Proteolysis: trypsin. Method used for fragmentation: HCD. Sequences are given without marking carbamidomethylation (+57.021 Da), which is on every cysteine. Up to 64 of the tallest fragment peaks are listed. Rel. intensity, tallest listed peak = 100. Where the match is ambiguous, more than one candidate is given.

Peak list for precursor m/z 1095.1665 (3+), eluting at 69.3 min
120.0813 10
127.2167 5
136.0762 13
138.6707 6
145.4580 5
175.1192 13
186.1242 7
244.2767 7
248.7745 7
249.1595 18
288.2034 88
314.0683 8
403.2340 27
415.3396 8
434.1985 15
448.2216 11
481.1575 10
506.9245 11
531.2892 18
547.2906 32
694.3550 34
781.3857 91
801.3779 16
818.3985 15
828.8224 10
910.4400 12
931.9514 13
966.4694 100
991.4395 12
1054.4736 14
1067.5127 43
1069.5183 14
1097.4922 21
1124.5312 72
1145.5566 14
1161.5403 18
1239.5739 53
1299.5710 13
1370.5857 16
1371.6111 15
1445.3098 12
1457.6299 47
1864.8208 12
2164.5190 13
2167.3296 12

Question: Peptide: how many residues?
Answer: 31 amino acid residues.

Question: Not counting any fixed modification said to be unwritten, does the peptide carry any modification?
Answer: Yes, it has oxidation on M14.

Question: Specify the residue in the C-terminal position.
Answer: R, arginine.

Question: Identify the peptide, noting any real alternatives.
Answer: IYGNVGDVTGGQLM[Oxidation]NGSFSMDGTGQSYQDLR, fairly confident, 90%

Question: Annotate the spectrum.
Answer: 175.12 -> y1, 288.20 -> y2, 403.23 -> y3, 531.29 -> y4, 694.36 -> y5, 781.39 -> y6, 966.47 -> y8, 1067.51 -> y9, 1124.53 -> y10, 1239.57 -> y11, 1370.59 -> y12, 1457.63 -> y13, 448.22 -> b4, 547.29 -> b5, 818.40 -> b8, 1161.54 -> b12, 801.38 -> b8-NH3, 249.16 -> a2, 120.08 -> Imm-F, 136.08 -> Imm-Y

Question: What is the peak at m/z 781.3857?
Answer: m/z 781.3857 is due to y6, that is, the last 6 residues (SYQDLR), charge 1+.

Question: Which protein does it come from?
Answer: LIM/homeobox protein Lhx4 (LHX4, Q969G2), residues 273 to 303.